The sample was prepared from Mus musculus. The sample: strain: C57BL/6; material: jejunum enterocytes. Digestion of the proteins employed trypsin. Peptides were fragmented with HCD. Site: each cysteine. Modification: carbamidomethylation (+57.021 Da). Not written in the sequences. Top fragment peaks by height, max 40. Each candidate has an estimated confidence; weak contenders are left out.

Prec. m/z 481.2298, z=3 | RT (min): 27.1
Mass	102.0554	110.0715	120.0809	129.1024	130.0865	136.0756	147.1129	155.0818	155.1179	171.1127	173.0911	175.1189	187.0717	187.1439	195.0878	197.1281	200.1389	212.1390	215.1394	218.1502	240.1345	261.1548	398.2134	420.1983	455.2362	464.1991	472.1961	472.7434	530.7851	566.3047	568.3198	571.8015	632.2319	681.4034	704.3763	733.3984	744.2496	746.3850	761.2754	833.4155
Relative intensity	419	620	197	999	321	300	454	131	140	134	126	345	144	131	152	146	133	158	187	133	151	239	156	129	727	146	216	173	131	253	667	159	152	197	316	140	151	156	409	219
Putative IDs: {"(ac)-KGDECELLGHNK": 0.85}
Mods: acetylation on the N-terminus; Elemental formula: C59H96N18O22S; Monoisotopic mass: 1440.6667 Da; Error: +0.6 ppm; Matched intensity: 58%; Protein's organism: Mus musculus; Order not fixed by the main ion series: G2-C5
Peak labels: 147.1129 = y1; 261.1548 = y2; 398.2134 = y3; 455.2362 = y4; 568.3198 = y5; 681.4034 = y6; 171.1127 = b1; 632.2319 = b5; 761.2754 = b6; 129.1024 = y1-H2O; 130.0865 = y1-NH3; 744.2496 = b6-NH3; 200.1389 = a2; 195.0878 = GH internal; 102.0554 = imm(E); 110.0715 = imm(H)